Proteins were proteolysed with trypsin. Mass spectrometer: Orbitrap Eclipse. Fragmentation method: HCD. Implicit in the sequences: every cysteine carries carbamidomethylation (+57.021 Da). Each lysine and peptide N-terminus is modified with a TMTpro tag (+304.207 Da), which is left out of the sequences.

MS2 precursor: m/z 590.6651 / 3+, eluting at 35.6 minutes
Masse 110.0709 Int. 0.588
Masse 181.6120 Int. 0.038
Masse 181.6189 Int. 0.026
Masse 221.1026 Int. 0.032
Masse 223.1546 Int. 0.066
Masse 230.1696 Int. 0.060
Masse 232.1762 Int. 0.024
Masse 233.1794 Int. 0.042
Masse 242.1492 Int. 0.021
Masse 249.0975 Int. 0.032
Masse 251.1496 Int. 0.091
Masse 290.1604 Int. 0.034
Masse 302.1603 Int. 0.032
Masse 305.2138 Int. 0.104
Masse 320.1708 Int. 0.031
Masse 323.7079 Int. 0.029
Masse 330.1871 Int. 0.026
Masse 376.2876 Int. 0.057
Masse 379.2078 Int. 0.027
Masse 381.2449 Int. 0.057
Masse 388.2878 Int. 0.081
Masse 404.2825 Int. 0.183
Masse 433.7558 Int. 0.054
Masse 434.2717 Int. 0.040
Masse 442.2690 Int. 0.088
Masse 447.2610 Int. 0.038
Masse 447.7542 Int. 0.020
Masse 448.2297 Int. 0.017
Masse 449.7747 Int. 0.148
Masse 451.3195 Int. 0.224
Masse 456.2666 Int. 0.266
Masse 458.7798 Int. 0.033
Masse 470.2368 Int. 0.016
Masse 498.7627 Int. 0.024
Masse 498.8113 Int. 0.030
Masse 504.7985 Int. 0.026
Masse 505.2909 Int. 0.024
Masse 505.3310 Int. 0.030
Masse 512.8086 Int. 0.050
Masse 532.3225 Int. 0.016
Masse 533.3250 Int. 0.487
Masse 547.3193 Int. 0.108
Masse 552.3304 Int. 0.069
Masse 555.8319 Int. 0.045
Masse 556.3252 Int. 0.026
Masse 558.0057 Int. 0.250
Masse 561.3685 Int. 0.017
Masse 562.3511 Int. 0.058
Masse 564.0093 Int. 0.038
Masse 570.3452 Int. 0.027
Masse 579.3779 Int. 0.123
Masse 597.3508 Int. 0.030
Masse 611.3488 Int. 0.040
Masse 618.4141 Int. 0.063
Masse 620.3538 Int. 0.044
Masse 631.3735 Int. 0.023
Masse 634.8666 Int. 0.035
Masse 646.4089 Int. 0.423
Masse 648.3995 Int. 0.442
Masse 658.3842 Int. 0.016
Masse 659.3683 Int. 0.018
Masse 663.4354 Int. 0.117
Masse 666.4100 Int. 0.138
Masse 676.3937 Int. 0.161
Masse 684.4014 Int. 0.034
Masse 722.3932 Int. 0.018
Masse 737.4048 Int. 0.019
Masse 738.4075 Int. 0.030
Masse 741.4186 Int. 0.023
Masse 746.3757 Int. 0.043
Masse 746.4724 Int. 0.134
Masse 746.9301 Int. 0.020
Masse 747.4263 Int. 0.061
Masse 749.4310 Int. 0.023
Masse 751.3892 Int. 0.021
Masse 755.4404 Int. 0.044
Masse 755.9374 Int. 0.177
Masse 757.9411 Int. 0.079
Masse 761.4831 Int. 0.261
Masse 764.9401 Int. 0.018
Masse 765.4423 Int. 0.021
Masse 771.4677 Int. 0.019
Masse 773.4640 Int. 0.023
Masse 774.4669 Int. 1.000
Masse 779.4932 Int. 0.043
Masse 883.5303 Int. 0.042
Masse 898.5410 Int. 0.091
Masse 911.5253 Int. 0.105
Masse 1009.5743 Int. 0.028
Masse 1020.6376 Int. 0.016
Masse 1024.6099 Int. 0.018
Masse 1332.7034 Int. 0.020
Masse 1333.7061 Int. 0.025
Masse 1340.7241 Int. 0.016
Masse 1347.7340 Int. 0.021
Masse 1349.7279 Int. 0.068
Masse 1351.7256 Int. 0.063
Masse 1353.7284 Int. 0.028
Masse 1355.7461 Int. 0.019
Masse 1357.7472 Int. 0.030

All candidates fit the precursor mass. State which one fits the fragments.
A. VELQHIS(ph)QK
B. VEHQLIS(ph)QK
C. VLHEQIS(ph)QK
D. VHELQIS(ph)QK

A

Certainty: 0.99
Fragment matches: 451.3195 [y1+] | 579.3779 [y2+] | 746.3757 [y3+] | 498.7627 [y5++] | 404.2825 [b1+] | 533.3250 [b2+] | 646.4089 [b3+] | 774.4669 [b4+] | 911.5253 [b5+] | 456.2666 [b5++] | 1024.6099 [b6+] | 512.8086 [b6++] | 561.3685 [y2-H2O+] | 562.3511 [y2-NH3+] | 648.3995 [y3-H3PO4+] | 761.4831 [y4-H3PO4+] | 381.2449 [y4-H3PO4++] | 898.5410 [y5-H3PO4+] | 449.7747 [y5-H3PO4++] | 570.3452 [y7-H3PO4++] | 634.8666 [y8-H3PO4++] | 447.2610 [b5-H2O++] | 447.7542 [b5-NH3++] | 547.3193 [b7-H3PO4++] | 611.3488 [b8-H3PO4++] | 376.2876 [a1+] | 505.3310 [a2+] | 618.4141 [a3+] | 746.4724 [a4+] | 883.5303 [a5+] | 558.0057 [precursor-H3PO4+++] | 223.1546 [int. HI-CO] | 242.1492 [int. LQ] | 251.1496 [int. HI] | 379.2078 [int. LQH] | 110.0709 [immonium H] | 305.2138 [tag ion]